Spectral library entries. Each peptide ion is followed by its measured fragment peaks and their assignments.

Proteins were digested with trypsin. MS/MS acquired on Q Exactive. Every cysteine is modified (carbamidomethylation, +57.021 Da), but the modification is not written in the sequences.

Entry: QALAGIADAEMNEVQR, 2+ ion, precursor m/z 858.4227
101.071 3 = a1 / 112.087 2 = imm(R-NH3) / 120.081 2 / 129.067 1
129.102 2 / 132.077 6 / 136.076 13 / 143.118 1
147.113 1 / 154.098 2 / 155.082 4 / 158.093 2 = y1-NH3
159.766 1 / 172.108 3 = a2 / 175.119 15 = y1 / 182.092 4 = b2-H2O
187.144 1 / 198.087 1 / 200.103 6 = b2 / 216.098 2
226.082 3 / 242.150 1 = internal LAG / 243.109 8 / 268.167 2
295.178 2 = b3-H2O / 296.161 5 = b3-NH3 / 303.178 1 = y2 / 313.187 5 = b3
338.181 1 / 339.202 1 / 367.201 1 = b4-NH3 / 406.173 2
424.222 2 = b5-NH3 / 629.307 2 = y11-H2O++ / 673.132 1 / 776.374 21 = y6
849.352 3 / 868.390 2 / 869.384 2 / 940.375 9
976.444 10 = y8 / 1064.429 2 / 1091.464 4 = y9 / 1162.522 10 = y10
1194.461 3 / 1250.503 3 / 1332.616 5 = y12 / 1333.600 2
1403.641 2 = y13 / 1404.646 4 / 1516.701 3 / 1685.702 4
1698.699 7 / 1715.744 100
Est. probability: 99%

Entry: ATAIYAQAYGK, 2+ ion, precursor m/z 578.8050
101.072 19 = imm(Q) / 101.109 2 = imm(K) / 110.061 8 / 110.072 2
119.049 2 / 120.081 3 / 127.087 8 / 129.103 30 = y1-H2O
130.087 10 = y1-NH3 / 136.076 59 = imm(Y) / 145.097 32 = a2 / 147.114 15 = y1
154.050 2 / 155.082 88 = b2-H2O / 157.134 30 = internal AI-CO / 167.082 2
173.092 21 = b2 / 175.120 3 / 181.098 17 / 185.129 5 = internal AI
187.144 4 / 199.143 22 / 200.104 21 = internal AQ / 204.135 35 = y2
207.114 12 = internal YA-CO / 222.837 2 / 226.119 100 = b3-H2O / 235.109 13 = internal YA
244.130 13 = b3 / 249.161 8 = internal IY-CO / 271.141 23 = internal AQA / 277.156 3 = internal IY
318.146 3 / 329.219 4 / 346.137 2 / 348.193 5 = internal AIY
363.167 34 = internal YAQ / 367.199 45 = y3 / 371.242 11 / 389.181 4
393.627 3 / 406.209 5 / 434.205 15 = internal YAQA / 438.238 32 = y4
450.165 12 / 483.702 4 / 506.710 3 / 548.285 5
549.266 15 = y5-NH3 / 561.752 4 / 562.242 3 / 566.297 5 = y5
570.752 5 / 597.266 3 / 637.334 28 = y6 / 800.396 42 = y7
913.469 10 = y8 / 984.508 4 = y9
Est. probability: 99%

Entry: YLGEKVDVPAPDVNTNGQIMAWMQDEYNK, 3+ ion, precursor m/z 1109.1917
104.054 11 = imm(M) / 105.623 7 / 110.148 6 / 110.235 7
121.532 7 / 122.878 6 / 129.103 65 = y1-H2O / 130.087 10 = y1-NH3
136.076 68 = imm(Y) / 147.114 15 = y1 / 159.092 19 = imm(W) / 169.097 11 = internal PA
170.243 7 / 186.087 11 = internal GQ / 213.087 73 = internal PD / 216.099 26 = internal NT
238.436 7 / 244.091 7 = internal QD / 249.161 18 = a2 / 255.461 7
261.157 39 = y2 / 277.153 13 = b2 / 278.117 7 / 284.161 18
300.129 11 = internal NGQ / 300.409 8 / 312.157 26 = internal DVP / 381.177 30 = internal PAPD
388.116 8 / 389.163 9 = internal MAW / 414.273 8 / 424.219 39 = y3
426.199 12 = internal PDVN / 442.265 12 = internal KVDV / 591.315 11 = b5 / 628.329 29
668.287 39 = y5 / 690.378 15 = b6 / 741.418 13 / 796.337 26 = y6
805.406 31 = b7 / 807.655 12 / 809.360 13 / 904.481 100 = b8
927.383 71 = y7 / 973.494 13 / 1072.565 90 = b10 / 1113.458 48 = y8
1184.493 36 = y9 / 1185.505 38 = y9 isotope / 1315.530 57 = y10 / 1428.623 25 = y11
Est. probability: 99%

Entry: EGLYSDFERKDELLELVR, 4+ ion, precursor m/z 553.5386
102.054 12 = a1 / 116.072 3 / 119.050 7 / 120.081 24 = imm(F)
129.103 13 / 130.087 10 / 136.076 100 = imm(Y) / 143.119 6
147.113 16 / 155.082 8 / 158.093 2 = y1-NH3 / 169.061 5 = b2-H2O
173.093 11 / 173.129 4 / 175.072 2 / 175.120 17 = y1
178.087 2 / 183.077 2 / 183.150 18 / 187.073 3 = b2
211.145 2 / 215.140 5 = internal EL-CO / 223.108 5 = internal YS-CO / 233.092 2 = internal YS-H2O
235.108 3 / 243.134 4 = internal EL / 251.105 2 = internal YS / 257.161 5 = y2-NH3
260.197 2 / 274.188 5 = y2 / 280.130 2 / 317.219 5
369.323 2 / 387.273 18 = y3 / 439.704 2 / 516.315 28 = y4
546.767 2 / 547.273 2 / 560.766 2 / 579.818 2
583.645 2 = y14+++ / 629.399 16 = y5 / 635.879 2 = y10++ / 669.302 3
676.342 2 / 679.880 4 / 687.796 1 / 742.482 3 = y6
817.368 2 / 866.452 2 = y14-NH3++ / 871.521 3 = y7 / 879.428 3
986.498 3 / 988.474 2 / 1099.550 3 / 1197.613 2
1245.666 20 / 1359.749 12 / 1387.097 2 / 1456.802 7
1546.858 22 = y12 / 1661.884 17 = y13 / 1748.917 30 = y14 / 2142.131 2
Est. probability: 99%